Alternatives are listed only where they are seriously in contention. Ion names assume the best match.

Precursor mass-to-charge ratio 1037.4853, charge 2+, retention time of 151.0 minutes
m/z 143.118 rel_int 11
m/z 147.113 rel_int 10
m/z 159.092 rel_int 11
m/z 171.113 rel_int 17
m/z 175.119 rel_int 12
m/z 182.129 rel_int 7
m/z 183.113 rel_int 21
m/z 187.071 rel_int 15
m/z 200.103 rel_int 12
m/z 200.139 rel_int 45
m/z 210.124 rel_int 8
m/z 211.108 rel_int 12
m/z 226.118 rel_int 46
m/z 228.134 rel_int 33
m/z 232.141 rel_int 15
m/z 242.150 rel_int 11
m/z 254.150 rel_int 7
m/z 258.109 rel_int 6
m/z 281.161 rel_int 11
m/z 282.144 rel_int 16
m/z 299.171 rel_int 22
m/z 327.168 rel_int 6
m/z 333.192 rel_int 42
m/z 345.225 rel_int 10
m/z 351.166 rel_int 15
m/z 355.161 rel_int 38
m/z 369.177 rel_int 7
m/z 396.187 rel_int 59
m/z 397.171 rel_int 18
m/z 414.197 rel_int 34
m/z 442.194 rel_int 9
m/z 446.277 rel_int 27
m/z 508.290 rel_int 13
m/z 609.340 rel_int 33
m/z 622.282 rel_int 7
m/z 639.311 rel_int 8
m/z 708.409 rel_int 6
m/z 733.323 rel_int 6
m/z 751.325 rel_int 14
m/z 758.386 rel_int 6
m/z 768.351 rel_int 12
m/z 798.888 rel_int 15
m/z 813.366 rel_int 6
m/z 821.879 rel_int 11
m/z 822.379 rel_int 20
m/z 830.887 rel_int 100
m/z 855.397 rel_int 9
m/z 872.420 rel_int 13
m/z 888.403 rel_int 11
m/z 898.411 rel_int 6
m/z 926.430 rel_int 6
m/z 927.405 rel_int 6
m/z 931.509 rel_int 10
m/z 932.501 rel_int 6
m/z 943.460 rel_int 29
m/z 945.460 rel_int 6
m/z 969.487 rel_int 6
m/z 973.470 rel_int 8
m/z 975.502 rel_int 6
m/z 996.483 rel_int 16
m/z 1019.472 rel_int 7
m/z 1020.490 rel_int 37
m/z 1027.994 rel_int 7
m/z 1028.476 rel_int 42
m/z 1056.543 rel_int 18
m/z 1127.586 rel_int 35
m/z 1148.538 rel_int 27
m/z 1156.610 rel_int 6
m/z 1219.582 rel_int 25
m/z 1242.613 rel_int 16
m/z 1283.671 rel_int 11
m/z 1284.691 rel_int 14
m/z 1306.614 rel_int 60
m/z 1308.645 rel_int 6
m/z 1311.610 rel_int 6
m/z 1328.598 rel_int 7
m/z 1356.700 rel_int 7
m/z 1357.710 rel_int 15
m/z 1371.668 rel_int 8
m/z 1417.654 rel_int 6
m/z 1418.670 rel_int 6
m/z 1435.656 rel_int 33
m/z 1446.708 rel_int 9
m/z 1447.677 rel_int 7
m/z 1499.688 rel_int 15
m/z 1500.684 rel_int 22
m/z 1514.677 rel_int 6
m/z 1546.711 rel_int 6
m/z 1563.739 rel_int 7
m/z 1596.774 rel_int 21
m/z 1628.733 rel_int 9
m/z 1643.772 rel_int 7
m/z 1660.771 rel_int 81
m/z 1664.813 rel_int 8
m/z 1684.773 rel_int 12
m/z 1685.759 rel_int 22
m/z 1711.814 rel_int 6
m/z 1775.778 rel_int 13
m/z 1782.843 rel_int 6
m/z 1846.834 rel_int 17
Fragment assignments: y1 147.113, y2 333.192, y3 446.277, y4 609.340, y5 708.409, y8 1148.538, y9 1219.582, y10 1306.614, y11 1435.656, y13 1660.771, y13²⁺ 830.887, y14 1775.778, y14²⁺ 888.403, y15 1846.834, b2 228.134, b3 299.171, b4 414.197, b6 639.311, b7 768.351, b9 926.430, y11-H2O 1417.654, y13-H2O²⁺ 821.879, y13-NH3²⁺ 822.379, b2-H2O 210.124, b2-NH3 211.108, b3-H2O 281.161, b3-NH3 282.144, b4-H2O 396.187, b4-NH3 397.171, b6-NH3 622.282, b7-NH3 751.325, a2 200.139, p-H2O²⁺ 1028.476, internal VA-CO 143.118, internal VA 171.113, internal AD 187.071, internal PQ 226.118, internal QE 258.109, internal PQE 355.161, internal PQES 442.194, Imm-W 159.092
First choice: QVADPQESAYNM(+31.99)VYLWK 0.90
PTMs: dioxidation on M12
Elemental formula: C93H136N22O30S
Theoretical neutral mass: 2072.9513 Da
Intensity explained: 61%
Backbone bonds with an ion: 12 of 16

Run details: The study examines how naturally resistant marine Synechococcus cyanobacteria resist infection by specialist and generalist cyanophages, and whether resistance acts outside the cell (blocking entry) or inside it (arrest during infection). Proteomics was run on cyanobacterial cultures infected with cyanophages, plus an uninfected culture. Sample details: organism: Synechococcus; treatment: cyanophage infection. The enzyme used for digestion was trypsin. Fragment spectra were generated by HCD and measured on Q Exactive.